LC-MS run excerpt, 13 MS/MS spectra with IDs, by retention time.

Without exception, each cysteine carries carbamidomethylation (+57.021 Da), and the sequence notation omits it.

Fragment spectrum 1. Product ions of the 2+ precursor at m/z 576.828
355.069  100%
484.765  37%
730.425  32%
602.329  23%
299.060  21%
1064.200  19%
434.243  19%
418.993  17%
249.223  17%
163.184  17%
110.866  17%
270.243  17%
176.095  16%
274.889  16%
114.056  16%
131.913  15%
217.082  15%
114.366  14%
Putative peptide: AITHKEIGQR
Match confidence: 0.90
Mods: none
Backbone bonds with an ion: 4 of 9
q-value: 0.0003
Organism: Bacillus atrophaeus
Measured neutral mass: 1151.641 Da
Peak annotations: 602.329 (y5); 730.425 (y6); 434.243 (y7(2+)); 484.765 (y8(2+))

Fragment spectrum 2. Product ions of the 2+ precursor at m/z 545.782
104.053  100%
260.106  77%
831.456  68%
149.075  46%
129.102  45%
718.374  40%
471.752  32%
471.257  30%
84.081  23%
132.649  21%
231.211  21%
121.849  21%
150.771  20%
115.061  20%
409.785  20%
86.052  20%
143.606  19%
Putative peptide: MQIEKDQAK
Match confidence: 0.90
Mods: none
Backbone bonds with an ion: 2 of 8
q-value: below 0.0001
Organism: Bacillus atrophaeus
Measured neutral mass: 1089.549 Da
Peak annotations: 718.374 (y6); 831.456 (y7); 260.106 (b2); 129.102 (y1-H2O); 471.257 (y8-H2O(2+)); 471.752 (y8-NH3(2+)); 84.081 (imm(K-NH3)); 104.053 (imm(M))

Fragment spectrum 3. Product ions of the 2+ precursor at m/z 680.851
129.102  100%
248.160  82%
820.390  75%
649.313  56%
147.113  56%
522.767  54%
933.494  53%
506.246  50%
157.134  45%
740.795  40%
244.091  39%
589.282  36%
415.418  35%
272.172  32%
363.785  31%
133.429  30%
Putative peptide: LADQLKADEETK
Match confidence: 0.90
Mods: none
Backbone bonds with an ion: 5 of 11
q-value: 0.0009
Organism: Bacillus atrophaeus
Measured neutral mass: 1359.687 Da
Peak annotations: 147.113 (y1); 248.160 (y2); 506.246 (y4); 820.390 (y7); 933.494 (y8); 129.102 (y1-H2O); 522.767 (y9-NH3(2+)); 157.134 (a2); 244.091 (DQ internal)

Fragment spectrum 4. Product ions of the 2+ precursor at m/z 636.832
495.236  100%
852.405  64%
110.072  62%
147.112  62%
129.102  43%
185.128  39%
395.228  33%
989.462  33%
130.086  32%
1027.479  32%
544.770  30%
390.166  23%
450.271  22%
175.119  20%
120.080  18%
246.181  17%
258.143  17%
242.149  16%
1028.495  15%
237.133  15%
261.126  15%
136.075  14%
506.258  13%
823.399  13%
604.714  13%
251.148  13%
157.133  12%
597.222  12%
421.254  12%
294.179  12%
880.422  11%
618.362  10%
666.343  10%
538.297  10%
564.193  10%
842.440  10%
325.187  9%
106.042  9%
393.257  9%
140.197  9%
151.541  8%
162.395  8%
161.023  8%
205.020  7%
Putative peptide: ALVHGETDGFVK
Match confidence: 0.99
Mods: none
Backbone bonds with an ion: 8 of 11
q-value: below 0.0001
Organism: Bacillus atrophaeus
Measured neutral mass: 1271.649 Da
Peak annotations: 147.112 (y1); 246.181 (y2); 450.271 (y4); 666.343 (y6); 852.405 (y8); 989.462 (y9); 495.236 (y9(2+)); 544.770 (y10(2+)); 185.128 (b2); 421.254 (b4); 823.399 (b8); 880.422 (b9); 1027.479 (b10); 129.102 (y1-H2O); 130.086 (y1-NH3); 157.133 (a2); 393.257 (a4); 237.133 (VH internal); 110.072 (imm(H)); 120.080 (imm(F))

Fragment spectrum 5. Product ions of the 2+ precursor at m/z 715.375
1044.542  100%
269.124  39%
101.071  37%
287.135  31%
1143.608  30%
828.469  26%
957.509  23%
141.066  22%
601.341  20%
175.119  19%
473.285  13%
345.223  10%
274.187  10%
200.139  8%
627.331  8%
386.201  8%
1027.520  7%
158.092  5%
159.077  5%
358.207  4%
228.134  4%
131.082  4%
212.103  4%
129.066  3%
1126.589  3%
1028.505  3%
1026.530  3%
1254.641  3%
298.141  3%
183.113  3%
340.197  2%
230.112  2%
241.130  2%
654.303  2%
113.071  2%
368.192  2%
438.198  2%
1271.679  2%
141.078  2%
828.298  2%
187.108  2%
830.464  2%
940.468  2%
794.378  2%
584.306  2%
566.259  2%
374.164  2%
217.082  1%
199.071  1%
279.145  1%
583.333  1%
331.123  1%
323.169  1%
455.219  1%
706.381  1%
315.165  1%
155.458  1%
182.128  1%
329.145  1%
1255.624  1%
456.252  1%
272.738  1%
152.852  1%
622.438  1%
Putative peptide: GTQVSENLQQAVR
Match confidence: 0.99
Mods: none
Backbone bonds with an ion: 10 of 12
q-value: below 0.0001
Organism: Bacillus atrophaeus
Measured neutral mass: 1428.735 Da
Peak annotations: 175.119 (y1); 274.187 (y2); 345.223 (y3); 473.285 (y4); 601.341 (y5); 828.469 (y7); 957.509 (y8); 1044.542 (y9); 1143.608 (y10); 1271.679 (y11); 159.077 (b2); 287.135 (b3); 386.201 (b4); 1255.624 (b12); 158.092 (y1-NH3); 456.252 (y4-NH3); 1026.530 (y9-H2O); 1027.520 (y9-NH3); 1126.589 (y10-NH3); 1254.641 (y11-NH3); 627.331 (y11-H2O(2+)); 141.066 (b2-H2O); 269.124 (b3-H2O); 368.192 (b4-H2O); 455.219 (b5-H2O); 131.082 (a2); 358.207 (a4); 187.108 (VS internal); 199.071 (SE-H2O internal); 200.139 (QV-CO internal); 212.103 (TQ-H2O internal); 217.082 (SE internal); 228.134 (QV internal); 230.112 (TQ internal); 315.165 (QVS internal); 331.123 (SEN internal); 101.071 (imm(Q))

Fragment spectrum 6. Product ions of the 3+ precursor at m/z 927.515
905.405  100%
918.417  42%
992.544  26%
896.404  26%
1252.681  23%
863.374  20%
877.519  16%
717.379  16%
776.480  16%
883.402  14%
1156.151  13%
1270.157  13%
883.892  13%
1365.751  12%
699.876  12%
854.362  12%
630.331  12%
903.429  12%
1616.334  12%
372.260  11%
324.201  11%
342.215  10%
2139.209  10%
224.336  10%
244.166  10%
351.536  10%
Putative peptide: NKVQGVLTTGTSQTIFIDTPGIHKPK
Match confidence: 0.90
Mods: none
Backbone bonds with an ion: 8 of 25
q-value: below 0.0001
Organism: Bacillus atrophaeus
Measured neutral mass: 2779.523 Da
Peak annotations: 244.166 (y2); 372.260 (y3); 776.480 (y7); 877.519 (y8); 992.544 (y9); 1252.681 (y11); 1156.151 (y22(2+)); 342.215 (b3); 324.201 (b3-H2O); 699.876 (b14-NH3(2+))

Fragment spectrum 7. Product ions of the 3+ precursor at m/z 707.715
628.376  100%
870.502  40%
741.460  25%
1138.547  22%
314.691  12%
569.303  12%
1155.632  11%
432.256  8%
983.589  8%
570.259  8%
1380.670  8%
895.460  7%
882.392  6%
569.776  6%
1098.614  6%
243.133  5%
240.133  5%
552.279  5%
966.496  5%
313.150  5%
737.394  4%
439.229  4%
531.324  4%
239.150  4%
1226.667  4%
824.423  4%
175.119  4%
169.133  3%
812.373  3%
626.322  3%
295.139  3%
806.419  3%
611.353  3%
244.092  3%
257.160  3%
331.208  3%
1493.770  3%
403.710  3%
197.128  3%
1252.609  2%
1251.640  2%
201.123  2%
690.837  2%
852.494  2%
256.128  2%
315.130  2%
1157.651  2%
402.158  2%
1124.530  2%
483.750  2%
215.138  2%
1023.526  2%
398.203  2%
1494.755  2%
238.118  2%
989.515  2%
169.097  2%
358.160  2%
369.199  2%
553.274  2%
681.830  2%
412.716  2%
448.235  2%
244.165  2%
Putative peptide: KQPSQPASAAGDIEIPVTGVR
Match confidence: 0.99
Mods: none
Backbone bonds with an ion: 15 of 20
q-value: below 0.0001
Organism: Bacillus atrophaeus
Measured neutral mass: 2120.123 Da
Peak annotations: 175.119 (y1); 331.208 (y3); 432.256 (y4); 531.324 (y5); 628.376 (y6); 314.691 (y6(2+)); 741.460 (y7); 870.502 (y8); 983.589 (y9); 1098.614 (y10); 1155.632 (y11); 1226.667 (y12); 257.160 (b2); 569.303 (b5); 737.394 (b7); 369.199 (b7(2+)); 824.423 (b8); 412.716 (b8(2+)); 895.460 (b9); 448.235 (b9(2+)); 966.496 (b10); 483.750 (b10(2+)); 1023.526 (b11); 1138.547 (b12); 569.776 (b12(2+)); 1251.640 (b13); 626.322 (b13(2+)); 1380.670 (b14); 690.837 (b14(2+)); 611.353 (y6-NH3); 852.494 (y8-H2O); 239.150 (b2-H2O); 240.133 (b2-NH3); 169.097 (b3-NH3(2+)); 552.279 (b5-NH3); 806.419 (b8-H2O); 403.710 (b8-H2O(2+)); 439.229 (b9-H2O(2+)); 681.830 (b14-H2O(2+)); 169.133 (PV-CO internal); 197.128 (PV internal); 201.123 (VT internal); 215.138 (IE-CO internal); 238.118 (PAS-H2O internal); 243.133 (IE internal); 244.092 (AGD internal); 256.128 (PAS internal); 295.139 (QPS-H2O internal); 313.150 (QPS internal); 315.130 (AAGD internal); 358.160 (DIE internal); 398.203 (PASAA internal)

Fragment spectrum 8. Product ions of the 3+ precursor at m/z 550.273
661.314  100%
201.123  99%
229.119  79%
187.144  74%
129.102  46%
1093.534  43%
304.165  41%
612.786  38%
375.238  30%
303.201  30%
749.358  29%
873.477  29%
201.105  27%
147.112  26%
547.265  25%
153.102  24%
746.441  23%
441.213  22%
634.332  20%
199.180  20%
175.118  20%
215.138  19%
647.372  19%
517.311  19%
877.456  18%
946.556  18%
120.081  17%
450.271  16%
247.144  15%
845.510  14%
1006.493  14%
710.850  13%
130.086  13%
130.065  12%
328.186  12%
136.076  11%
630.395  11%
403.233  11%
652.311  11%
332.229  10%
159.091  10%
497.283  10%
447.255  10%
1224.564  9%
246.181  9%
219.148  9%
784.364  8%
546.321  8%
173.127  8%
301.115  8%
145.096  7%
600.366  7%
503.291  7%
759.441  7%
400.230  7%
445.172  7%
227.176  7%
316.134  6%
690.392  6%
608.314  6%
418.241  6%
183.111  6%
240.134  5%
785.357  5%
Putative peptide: DLVPMSEKDMQSIR
Match confidence: 0.99
Mods: none
Backbone bonds with an ion: 11 of 13
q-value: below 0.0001
Organism: Bacillus atrophaeus
Measured neutral mass: 1647.797 Da
Peak annotations: 175.118 (y1); 375.238 (y3); 503.291 (y4); 634.332 (y5); 749.358 (y6); 877.456 (y7); 1006.493 (y8); 1093.534 (y9); 547.265 (y9(2+)); 1224.564 (y10); 612.786 (y10(2+)); 661.314 (y11(2+)); 441.213 (y11(3+)); 710.850 (y12(2+)); 229.119 (b2); 328.186 (b3); 652.311 (y11-H2O(2+)); 201.123 (a2); 316.134 (PMS internal); 445.172 (PMSE internal)
Another precursor seems to contribute: TLADNWTVVTVDGKK (3+), giving 147.112 (y1); 215.138 (b2); 332.229 (y3); 447.255 (y4); 546.321 (y5); 647.372 (y6); 746.441 (y7); 845.510 (y8); 946.556 (y9)

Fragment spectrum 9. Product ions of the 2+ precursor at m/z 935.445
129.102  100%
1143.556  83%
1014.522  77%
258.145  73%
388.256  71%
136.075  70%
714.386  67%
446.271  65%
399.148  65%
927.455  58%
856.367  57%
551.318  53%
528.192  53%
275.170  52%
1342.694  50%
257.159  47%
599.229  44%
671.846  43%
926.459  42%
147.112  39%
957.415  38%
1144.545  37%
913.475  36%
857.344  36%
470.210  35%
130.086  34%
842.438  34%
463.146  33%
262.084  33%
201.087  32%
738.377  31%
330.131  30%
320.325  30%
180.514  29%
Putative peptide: [-17.0265]-QSAEEAKETAQYYLQK
Match confidence: 0.99
Mods: cyclisation to pyroglutamate on the N-terminus
Backbone bonds with an ion: 12 of 15
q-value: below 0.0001
Organism: Bacillus atrophaeus
Measured neutral mass: 1868.875 Da
Peak annotations: 147.112 (y1); 275.170 (y2); 388.256 (y3); 551.318 (y4); 714.386 (y5); 842.438 (y6); 913.475 (y7); 1014.522 (y8); 1143.556 (y9); 1342.694 (y11); 671.846 (y11(2+)); 399.148 (b4); 528.192 (b5); 599.229 (b6); 856.367 (b8); 957.415 (b9); 129.102 (y1-H2O); 130.086 (y1-NH3); 257.159 (y2-H2O); 258.145 (y2-NH3); 470.210 (b9-H2O(2+)); 201.087 (AE internal); 330.131 (AEE internal); 136.075 (imm(Y))

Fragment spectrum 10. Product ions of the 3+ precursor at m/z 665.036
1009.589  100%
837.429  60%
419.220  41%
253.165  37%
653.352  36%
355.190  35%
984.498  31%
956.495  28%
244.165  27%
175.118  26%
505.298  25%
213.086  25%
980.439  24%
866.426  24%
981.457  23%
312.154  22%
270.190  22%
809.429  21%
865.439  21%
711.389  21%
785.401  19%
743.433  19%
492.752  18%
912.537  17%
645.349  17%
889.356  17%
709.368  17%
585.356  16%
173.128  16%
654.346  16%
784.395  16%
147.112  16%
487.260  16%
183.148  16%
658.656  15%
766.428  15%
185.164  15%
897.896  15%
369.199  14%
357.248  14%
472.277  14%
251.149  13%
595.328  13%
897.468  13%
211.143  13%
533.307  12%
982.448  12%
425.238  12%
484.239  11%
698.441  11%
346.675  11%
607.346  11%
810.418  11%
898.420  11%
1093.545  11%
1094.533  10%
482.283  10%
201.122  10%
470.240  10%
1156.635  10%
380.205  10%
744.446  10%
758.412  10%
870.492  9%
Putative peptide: IRPNNNQFPDVLIDLPK
Match confidence: 0.99
Mods: none
Backbone bonds with an ion: 12 of 16
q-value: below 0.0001
Organism: Bacillus atrophaeus
Measured neutral mass: 1992.086 Da
Peak annotations: 147.112 (y1); 244.165 (y2); 357.248 (y3); 472.277 (y4); 585.356 (y5); 698.441 (y6); 912.537 (y8); 1009.589 (y9); 505.298 (y9(2+)); 270.190 (b2); 595.328 (b5); 709.368 (b6); 355.190 (b6(2+)); 837.429 (b7); 419.220 (b7(2+)); 984.498 (b8); 492.752 (b8(2+)); 253.165 (b2-NH3); 175.118 (b3-H2O(2+)); 346.675 (b6-NH3(2+)); 484.239 (b8-NH3(2+)); 809.429 (a7); 183.148 (LP-CO internal); 211.143 (LP internal); 213.086 (PD internal); 312.154 (PDV internal); 425.238 (PDVL internal); 653.352 (PDVLID internal)
Another precursor seems to contribute: HLFVTEGLLDGYYLGHR (3+), giving 251.149 (b2); 369.199 (y3); 482.283 (y4); 784.395 (b7); 1093.545 (y9)

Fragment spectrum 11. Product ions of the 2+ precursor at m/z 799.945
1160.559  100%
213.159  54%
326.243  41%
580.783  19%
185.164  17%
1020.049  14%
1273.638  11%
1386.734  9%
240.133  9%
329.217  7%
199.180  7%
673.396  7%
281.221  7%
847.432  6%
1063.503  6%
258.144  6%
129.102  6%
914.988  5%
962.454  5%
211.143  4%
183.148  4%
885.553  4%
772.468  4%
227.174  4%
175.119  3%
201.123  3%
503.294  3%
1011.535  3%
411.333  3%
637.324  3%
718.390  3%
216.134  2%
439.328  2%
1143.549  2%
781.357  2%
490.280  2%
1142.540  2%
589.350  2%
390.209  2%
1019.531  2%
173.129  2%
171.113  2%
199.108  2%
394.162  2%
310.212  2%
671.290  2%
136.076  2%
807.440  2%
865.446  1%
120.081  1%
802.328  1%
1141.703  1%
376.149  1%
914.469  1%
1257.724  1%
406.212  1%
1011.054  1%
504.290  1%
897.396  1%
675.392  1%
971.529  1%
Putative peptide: VIIIPTDEEVMIAR
Match confidence: 0.99
Mods: none
Backbone bonds with an ion: 10 of 13
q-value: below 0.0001
Organism: Bacillus atrophaeus
Measured neutral mass: 1597.875 Da
Peak annotations: 175.119 (y1); 490.280 (y4); 589.350 (y5); 718.390 (y6); 847.432 (y7); 962.454 (y8); 1063.503 (y9); 1160.559 (y10); 580.783 (y10(2+)); 1273.638 (y11); 637.324 (y11(2+)); 1386.734 (y12); 213.159 (b2); 326.243 (b3); 439.328 (b4); 1142.540 (y10-H2O); 185.164 (a2); 411.333 (a4); 171.113 (PT-CO internal); 183.148 (IP-CO internal); 199.108 (PT internal); 199.180 (II-CO internal); 211.143 (IP internal); 227.174 (II internal); 671.290 (PTDEEV internal); 1143.549 (y10-H2O+i)
Another precursor seems to contribute: ISGVPIVDNNEDQKLVGIITNR (3+), giving 201.123 (b2); 258.144 (b3); 390.209 (y3); 503.294 (y4); 673.396 (y6); 772.468 (y7); 885.553 (y8); 1141.703 (y10)

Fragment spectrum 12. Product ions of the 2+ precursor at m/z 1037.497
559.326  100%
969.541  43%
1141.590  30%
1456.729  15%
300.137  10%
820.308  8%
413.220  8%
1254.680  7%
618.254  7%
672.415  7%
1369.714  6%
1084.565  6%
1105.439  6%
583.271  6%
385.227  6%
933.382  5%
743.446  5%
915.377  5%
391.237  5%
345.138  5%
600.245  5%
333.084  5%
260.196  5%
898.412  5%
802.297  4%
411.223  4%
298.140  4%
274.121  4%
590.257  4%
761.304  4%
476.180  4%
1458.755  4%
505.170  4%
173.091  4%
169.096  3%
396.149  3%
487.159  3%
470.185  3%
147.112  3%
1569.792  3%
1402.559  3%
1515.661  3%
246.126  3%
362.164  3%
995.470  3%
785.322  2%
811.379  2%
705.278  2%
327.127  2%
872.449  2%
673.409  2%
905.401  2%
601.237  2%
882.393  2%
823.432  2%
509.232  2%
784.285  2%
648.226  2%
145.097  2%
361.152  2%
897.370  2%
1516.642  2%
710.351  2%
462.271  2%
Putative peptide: TAGDCLSDIGDPEAIPAMIK
Match confidence: 0.99
Mods: only the fixed ones
Backbone bonds with an ion: 16 of 19
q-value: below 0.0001
Organism: Bacillus atrophaeus
Measured neutral mass: 2072.979 Da
Peak annotations: 147.112 (y1); 260.196 (y2); 391.237 (y3); 462.271 (y4); 559.326 (y5); 672.415 (y6); 743.446 (y7); 969.541 (y9); 1084.565 (y10); 1141.590 (y11); 1254.680 (y12); 1369.714 (y13); 1456.729 (y14); 173.091 (b2); 345.138 (b4); 505.170 (b5); 618.254 (b6); 705.278 (b7); 820.308 (b8); 1105.439 (b11); 1402.559 (b14); 1515.661 (b15); 327.127 (b4-H2O); 487.159 (b5-H2O); 600.245 (b6-H2O); 802.297 (b8-H2O); 915.377 (b9-H2O); 145.097 (a2); 590.257 (a6); 169.096 (PA internal); 246.126 (CL-CO internal); 274.121 (CL internal); 298.140 (PEA internal); 300.137 (PAM internal); 333.084 (GDC internal); 361.152 (CLS internal); 411.223 (PEAI internal); 413.220 (IPAM internal); 476.180 (DCLS internal)

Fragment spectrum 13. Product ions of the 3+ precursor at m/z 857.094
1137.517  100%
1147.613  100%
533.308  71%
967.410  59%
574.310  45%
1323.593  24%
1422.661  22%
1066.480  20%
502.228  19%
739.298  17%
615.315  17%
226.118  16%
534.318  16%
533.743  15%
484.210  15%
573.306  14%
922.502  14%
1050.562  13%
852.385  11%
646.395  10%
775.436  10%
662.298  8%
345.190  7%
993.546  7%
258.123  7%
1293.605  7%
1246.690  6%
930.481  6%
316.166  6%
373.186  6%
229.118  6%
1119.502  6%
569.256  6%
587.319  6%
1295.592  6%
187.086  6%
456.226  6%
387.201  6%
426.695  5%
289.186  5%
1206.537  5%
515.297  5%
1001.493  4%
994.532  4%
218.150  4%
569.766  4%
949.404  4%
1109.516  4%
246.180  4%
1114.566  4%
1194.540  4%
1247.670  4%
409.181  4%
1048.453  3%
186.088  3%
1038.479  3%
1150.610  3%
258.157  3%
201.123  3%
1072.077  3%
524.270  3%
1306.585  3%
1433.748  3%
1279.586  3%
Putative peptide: HGVDTNDIDVAWVPGAFEIPFAAK
Match confidence: 0.99
Mods: none
Backbone bonds with an ion: 16 of 23
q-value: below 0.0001
Organism: Bacillus atrophaeus
Measured neutral mass: 2568.260 Da
Peak annotations: 218.150 (y2); 289.186 (y3); 533.308 (y5); 646.395 (y6); 775.436 (y7); 922.502 (y8); 993.546 (y9); 1050.562 (y10); 1147.613 (y11); 574.310 (y11(2+)); 1246.690 (y12); 409.181 (b4); 739.298 (b7); 852.385 (b8); 426.695 (b8(2+)); 967.410 (b9); 484.210 (b9(2+)); 1066.480 (b10); 533.743 (b10(2+)); 1137.517 (b11); 569.256 (b11(2+)); 1323.593 (b12); 662.298 (b12(2+)); 1422.661 (b13); 201.123 (y2-NH3); 949.404 (b9-H2O); 1119.502 (b11-H2O); 1038.479 (a10); 1109.516 (a11); 1295.592 (a12); 226.118 (PGA internal); 229.118 (DI internal); 258.123 (AW internal); 316.166 (PFA internal); 373.186 (PGAF internal); 387.201 (PFAA internal); 502.228 (PGAFE internal); 615.315 (PGAFEI internal)

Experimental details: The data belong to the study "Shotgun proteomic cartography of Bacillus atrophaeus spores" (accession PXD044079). Sampled organism(s): Bacillus atrophaeus ATCC 9372. Experimental condition: strain: ATCC 9372; material: spores; extract: SDS-PAGE single band, trypsin digest. The sample was digested using trypsin. These spectra were measured on Q Exactive HF.